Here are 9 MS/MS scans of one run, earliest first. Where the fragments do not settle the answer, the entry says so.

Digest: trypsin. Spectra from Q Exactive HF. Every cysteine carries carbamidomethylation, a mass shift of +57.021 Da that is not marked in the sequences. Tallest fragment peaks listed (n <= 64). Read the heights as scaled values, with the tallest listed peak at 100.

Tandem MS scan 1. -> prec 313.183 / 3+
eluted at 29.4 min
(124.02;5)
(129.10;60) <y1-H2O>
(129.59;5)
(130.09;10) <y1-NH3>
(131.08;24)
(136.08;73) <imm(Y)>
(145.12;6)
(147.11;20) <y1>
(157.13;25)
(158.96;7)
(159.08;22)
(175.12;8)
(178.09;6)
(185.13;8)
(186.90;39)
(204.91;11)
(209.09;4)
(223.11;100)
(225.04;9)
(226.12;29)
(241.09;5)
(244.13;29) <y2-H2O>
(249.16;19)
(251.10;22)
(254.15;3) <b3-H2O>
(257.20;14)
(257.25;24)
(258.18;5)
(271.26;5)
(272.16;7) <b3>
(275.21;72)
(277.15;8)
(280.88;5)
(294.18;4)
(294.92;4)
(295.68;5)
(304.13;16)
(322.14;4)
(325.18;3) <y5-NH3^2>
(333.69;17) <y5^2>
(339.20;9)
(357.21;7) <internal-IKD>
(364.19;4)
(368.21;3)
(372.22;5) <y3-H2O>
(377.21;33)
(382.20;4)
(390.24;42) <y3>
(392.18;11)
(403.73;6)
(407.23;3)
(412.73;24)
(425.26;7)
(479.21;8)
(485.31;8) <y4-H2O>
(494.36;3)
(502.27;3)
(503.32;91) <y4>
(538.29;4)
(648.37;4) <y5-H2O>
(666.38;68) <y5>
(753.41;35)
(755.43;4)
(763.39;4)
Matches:
1. SLAYIKDK | 0.75

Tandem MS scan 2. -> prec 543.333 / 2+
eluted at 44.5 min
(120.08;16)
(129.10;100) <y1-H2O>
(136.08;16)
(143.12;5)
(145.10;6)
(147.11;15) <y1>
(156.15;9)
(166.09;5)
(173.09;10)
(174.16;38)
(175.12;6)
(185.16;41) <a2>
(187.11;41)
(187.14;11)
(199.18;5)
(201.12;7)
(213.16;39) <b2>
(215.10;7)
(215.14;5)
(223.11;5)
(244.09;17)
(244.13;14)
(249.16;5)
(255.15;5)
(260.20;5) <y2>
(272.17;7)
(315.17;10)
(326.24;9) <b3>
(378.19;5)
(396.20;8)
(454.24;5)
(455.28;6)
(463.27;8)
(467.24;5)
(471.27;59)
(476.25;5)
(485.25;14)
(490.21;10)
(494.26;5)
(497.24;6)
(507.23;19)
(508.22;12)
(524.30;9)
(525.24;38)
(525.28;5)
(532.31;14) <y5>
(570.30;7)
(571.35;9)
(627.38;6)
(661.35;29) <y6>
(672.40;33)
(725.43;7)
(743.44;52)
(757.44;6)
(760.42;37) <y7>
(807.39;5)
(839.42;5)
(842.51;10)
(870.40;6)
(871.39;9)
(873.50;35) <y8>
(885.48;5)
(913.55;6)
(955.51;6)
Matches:
1. VLIVEGSQIK | 0.95

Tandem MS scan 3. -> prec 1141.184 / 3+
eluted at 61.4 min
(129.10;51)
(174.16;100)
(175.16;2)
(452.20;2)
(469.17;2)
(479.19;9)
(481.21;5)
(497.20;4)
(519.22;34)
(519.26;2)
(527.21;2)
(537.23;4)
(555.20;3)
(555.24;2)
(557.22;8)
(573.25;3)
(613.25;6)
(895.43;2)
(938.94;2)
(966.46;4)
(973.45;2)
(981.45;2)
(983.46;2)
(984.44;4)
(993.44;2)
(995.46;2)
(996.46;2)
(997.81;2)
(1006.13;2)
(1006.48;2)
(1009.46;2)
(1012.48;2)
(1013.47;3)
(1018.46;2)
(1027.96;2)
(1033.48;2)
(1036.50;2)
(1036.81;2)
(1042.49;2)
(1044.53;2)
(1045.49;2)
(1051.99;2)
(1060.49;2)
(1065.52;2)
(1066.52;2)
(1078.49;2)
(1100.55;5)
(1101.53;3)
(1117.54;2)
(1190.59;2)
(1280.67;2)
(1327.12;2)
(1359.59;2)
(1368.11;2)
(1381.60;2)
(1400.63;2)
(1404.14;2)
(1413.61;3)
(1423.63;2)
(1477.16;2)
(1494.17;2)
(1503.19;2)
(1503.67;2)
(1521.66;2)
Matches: unidentified

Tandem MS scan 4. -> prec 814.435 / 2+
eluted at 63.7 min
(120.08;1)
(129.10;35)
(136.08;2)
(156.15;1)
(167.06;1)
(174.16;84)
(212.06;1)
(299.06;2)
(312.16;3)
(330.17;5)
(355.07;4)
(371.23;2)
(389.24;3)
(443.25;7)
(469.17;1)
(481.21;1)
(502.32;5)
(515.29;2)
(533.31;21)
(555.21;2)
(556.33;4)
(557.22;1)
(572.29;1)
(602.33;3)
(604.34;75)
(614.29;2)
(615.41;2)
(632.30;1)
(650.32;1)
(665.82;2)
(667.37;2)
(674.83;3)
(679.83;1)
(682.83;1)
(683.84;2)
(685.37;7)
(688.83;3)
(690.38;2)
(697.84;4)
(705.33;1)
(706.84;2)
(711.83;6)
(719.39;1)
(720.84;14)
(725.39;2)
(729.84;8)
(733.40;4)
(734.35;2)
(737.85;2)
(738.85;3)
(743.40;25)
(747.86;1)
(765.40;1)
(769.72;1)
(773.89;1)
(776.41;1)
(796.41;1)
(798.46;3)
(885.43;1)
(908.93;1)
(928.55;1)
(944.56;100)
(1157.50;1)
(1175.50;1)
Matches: no peptide assigned

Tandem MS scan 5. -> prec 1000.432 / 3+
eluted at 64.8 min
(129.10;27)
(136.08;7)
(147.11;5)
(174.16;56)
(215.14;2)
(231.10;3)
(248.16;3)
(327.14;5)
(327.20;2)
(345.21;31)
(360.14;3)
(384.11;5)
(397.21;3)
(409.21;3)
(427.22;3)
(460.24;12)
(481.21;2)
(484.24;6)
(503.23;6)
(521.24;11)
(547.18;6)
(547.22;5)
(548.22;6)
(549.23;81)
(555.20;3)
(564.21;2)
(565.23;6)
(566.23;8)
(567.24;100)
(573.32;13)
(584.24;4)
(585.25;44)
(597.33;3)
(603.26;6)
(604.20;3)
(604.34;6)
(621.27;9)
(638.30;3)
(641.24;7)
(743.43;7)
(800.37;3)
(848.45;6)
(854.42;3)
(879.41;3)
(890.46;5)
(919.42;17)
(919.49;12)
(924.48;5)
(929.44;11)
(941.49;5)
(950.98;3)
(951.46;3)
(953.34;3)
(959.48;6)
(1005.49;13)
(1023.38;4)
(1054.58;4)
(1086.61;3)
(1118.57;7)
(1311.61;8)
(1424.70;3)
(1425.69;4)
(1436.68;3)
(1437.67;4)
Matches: no confident match

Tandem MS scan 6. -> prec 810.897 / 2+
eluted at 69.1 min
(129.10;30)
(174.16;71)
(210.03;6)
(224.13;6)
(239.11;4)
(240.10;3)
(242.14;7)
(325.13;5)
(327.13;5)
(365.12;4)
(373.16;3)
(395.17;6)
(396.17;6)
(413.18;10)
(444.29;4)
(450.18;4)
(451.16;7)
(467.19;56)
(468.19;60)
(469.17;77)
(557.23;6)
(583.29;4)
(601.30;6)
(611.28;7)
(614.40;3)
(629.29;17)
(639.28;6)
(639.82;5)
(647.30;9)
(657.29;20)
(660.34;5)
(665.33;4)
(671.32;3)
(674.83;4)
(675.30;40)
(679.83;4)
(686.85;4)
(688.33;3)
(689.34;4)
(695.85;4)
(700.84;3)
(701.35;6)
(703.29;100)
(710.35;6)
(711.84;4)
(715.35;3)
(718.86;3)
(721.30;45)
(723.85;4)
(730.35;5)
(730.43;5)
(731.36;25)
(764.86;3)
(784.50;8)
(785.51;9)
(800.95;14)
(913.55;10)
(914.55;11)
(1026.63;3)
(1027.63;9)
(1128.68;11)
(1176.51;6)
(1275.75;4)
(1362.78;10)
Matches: no peptide assigned

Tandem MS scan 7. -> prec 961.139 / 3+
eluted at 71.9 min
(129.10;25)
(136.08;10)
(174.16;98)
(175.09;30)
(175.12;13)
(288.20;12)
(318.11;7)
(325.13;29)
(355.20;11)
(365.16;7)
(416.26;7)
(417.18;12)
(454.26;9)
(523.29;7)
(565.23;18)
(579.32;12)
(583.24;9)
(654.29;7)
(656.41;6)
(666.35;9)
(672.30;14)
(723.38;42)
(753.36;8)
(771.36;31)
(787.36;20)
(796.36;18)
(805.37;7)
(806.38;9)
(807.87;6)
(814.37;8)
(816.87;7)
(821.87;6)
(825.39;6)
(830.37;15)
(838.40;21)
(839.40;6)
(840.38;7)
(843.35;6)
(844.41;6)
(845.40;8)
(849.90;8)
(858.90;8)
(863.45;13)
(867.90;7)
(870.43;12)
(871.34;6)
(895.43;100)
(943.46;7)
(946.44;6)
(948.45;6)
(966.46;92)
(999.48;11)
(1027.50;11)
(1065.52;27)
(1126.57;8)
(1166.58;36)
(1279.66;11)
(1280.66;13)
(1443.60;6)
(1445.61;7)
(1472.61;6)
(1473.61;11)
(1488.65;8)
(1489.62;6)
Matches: not identified

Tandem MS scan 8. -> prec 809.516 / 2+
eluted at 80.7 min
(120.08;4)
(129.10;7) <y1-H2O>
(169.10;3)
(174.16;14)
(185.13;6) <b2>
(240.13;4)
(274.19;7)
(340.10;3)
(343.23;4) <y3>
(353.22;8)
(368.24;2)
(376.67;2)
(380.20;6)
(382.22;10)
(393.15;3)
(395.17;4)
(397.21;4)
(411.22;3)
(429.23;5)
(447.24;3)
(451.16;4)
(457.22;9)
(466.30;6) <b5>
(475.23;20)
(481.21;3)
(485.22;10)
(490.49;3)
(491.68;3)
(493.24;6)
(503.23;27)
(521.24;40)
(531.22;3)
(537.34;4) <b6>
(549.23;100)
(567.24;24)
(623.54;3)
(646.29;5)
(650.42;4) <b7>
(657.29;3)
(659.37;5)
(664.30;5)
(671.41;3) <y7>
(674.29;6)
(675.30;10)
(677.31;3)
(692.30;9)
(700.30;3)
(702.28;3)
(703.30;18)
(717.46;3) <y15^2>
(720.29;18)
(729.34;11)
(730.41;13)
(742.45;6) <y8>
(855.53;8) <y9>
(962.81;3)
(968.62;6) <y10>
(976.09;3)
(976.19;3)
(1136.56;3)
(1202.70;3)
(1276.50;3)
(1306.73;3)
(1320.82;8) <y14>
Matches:
1. IAIPAALILAVGATPVK | 0.90

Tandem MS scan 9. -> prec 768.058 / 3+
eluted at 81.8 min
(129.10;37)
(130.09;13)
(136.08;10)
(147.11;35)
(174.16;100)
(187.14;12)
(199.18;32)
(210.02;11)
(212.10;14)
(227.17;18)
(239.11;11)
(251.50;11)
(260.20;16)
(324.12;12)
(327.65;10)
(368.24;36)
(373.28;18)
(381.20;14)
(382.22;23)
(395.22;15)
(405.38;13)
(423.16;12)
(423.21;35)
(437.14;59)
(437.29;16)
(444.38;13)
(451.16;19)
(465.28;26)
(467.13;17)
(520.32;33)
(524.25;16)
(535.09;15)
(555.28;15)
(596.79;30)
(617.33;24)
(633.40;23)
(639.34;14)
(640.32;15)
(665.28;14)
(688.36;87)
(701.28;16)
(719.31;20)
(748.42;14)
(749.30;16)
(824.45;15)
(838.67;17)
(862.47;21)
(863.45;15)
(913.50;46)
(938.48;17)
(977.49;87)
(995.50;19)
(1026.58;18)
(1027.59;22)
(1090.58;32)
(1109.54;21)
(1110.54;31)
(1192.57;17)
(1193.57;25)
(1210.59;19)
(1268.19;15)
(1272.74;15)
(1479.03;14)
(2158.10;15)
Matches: unidentified